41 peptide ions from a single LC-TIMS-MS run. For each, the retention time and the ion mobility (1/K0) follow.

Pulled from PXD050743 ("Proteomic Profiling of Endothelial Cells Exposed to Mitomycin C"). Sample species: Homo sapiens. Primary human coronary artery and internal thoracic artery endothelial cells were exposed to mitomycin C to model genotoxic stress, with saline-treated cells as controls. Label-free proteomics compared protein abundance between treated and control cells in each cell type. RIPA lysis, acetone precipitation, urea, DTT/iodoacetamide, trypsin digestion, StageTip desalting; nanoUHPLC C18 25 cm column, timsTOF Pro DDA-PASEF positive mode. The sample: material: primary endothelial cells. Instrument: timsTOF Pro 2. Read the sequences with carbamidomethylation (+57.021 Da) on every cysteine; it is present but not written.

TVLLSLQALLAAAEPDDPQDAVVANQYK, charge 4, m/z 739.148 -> 1/K0 1.051, RT 62.5 min
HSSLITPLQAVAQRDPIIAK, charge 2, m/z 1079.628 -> 1/K0 1.340, RT 42.9 min
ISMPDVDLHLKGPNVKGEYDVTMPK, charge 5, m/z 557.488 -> 1/K0 0.904, RT 41.5 min
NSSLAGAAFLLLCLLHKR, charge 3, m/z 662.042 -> 1/K0 0.943, RT 61.6 min
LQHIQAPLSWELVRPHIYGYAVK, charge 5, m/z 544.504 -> 1/K0 0.897, RT 46.1 min
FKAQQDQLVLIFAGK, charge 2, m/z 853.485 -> 1/K0 1.122, RT 45.8 min
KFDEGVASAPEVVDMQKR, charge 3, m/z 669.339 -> 1/K0 0.928, RT 23.3 min
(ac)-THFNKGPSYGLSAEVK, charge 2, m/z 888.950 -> 1/K0 1.124, RT 21.7 min
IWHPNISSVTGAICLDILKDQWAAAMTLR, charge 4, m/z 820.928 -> 1/K0 1.069, RT 61.5 min
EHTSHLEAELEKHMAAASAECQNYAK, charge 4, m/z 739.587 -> 1/K0 1.001, RT 24.9 min
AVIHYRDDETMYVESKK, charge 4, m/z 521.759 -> 1/K0 0.822, RT 14.3 min
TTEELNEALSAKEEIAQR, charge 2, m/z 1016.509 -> 1/K0 1.192, RT 25.6 min
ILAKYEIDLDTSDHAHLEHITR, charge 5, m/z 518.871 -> 1/K0 0.824, RT 27.9 min
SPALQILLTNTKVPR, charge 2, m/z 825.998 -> 1/K0 1.140, RT 42.7 min
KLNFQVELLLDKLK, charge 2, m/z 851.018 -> 1/K0 1.126, RT 52.1 min
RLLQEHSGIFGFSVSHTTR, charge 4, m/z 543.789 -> 1/K0 0.888, RT 28.4 min
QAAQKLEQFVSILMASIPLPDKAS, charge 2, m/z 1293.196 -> 1/K0 1.412, RT 64.1 min
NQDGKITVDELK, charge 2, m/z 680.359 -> 1/K0 0.997, RT 15.3 min
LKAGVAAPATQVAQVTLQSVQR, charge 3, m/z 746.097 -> 1/K0 1.052, RT 38.1 min
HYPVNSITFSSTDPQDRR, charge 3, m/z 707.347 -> 1/K0 0.993, RT 20.1 min
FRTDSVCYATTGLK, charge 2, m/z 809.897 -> 1/K0 1.085, RT 21.1 min
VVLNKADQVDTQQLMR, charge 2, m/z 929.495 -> 1/K0 1.150, RT 23.9 min
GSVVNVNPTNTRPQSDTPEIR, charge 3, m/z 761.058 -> 1/K0 0.916, RT 21.5 min
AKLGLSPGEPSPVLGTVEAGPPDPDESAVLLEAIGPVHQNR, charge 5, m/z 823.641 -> 1/K0 1.122, RT 56.2 min
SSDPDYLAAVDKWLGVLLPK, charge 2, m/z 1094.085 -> 1/K0 1.311, RT 63.6 min
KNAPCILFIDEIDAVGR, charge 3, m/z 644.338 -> 1/K0 0.846, RT 53.1 min
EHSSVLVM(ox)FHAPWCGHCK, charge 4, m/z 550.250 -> 1/K0 0.814, RT 32.1 min
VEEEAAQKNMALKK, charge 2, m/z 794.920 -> 1/K0 1.058, RT 8.4 min
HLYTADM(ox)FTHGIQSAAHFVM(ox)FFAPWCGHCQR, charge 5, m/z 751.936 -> 1/K0 0.980, RT 59.2 min
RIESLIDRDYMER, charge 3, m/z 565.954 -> 1/K0 0.851, RT 23.7 min
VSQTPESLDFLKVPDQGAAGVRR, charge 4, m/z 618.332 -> 1/K0 0.897, RT 37.1 min
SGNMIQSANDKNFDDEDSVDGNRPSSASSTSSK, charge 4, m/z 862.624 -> 1/K0 0.952, RT 15.8 min
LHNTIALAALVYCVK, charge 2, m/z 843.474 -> 1/K0 1.200, RT 48.8 min
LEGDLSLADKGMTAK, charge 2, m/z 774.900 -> 1/K0 1.077, RT 22.4 min
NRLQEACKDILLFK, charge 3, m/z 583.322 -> 1/K0 0.875, RT 32.7 min
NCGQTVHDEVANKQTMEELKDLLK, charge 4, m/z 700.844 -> 1/K0 0.940, RT 38.0 min
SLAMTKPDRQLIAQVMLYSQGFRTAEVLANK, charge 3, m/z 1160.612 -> 1/K0 1.344, RT 55.9 min
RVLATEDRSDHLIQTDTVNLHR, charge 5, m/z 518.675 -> 1/K0 0.856, RT 19.1 min
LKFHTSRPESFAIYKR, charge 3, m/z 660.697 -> 1/K0 0.922, RT 17.5 min
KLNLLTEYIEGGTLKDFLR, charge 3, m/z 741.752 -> 1/K0 1.023, RT 57.0 min
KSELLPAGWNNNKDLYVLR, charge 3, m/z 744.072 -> 1/K0 0.997, RT 39.8 min